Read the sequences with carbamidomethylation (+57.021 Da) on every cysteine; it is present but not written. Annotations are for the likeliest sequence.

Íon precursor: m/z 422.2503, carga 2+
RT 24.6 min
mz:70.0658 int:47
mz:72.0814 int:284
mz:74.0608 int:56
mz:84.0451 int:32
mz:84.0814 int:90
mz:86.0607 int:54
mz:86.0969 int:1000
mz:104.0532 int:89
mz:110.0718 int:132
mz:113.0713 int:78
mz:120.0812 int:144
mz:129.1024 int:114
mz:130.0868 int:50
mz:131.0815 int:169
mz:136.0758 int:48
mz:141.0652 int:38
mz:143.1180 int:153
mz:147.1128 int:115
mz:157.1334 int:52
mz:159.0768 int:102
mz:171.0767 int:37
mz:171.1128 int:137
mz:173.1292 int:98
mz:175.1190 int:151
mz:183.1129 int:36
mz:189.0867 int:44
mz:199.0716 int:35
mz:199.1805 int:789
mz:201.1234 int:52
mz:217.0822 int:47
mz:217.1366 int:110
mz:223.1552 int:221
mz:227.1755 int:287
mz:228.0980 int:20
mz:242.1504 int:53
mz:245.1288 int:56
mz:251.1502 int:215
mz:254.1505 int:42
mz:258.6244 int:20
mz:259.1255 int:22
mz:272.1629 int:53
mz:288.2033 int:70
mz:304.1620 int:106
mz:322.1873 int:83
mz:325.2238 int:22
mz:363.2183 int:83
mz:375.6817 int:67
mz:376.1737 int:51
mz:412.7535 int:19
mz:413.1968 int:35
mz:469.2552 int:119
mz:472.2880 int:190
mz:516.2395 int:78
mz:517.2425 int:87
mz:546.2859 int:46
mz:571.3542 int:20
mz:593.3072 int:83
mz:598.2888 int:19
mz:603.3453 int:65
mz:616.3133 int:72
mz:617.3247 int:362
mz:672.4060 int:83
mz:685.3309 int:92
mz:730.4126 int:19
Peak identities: L/I immonium = 86.0969, a2 = 199.1805, y5 = 617.3247, b2 = 227.1755, y1 = 175.1190, y2 = 288.2033, y4 = 546.2859, E-H2O immonium = 84.0451, y6 = 730.4126
Likeliest peptide: LIAEEIR (prob. 95%)
Calculated mass: 842.4862 Da | Mass error: -0.1 ppm | Share of listed intensity explained: 38% | Protein: Ubiquitin-like domain-containing protein (PSYICH_LOCUS13698, A0A9P0GJY9) | Protein positions: 178-184 | Organism: Psylliodes chrysocephalus

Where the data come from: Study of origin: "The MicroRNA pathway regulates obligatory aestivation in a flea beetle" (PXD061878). Sample source (organism): Psylliodes chrysocephalus. Whole bodies of four females pooled, urea/thiourea extraction, chloroform/methanol precipitation, trypsin digestion in RapiGest, C18 StageTip cleanup; nano-LC reversed phase on Q Exactive HF, data-dependent top-10 HCD, label-free quantification in MaxQuant. Recorded for this sample: material: whole body, adult females (pool of 4). Enzyme used for proteolysis: trypsin. Acquired with HCD fragmentation.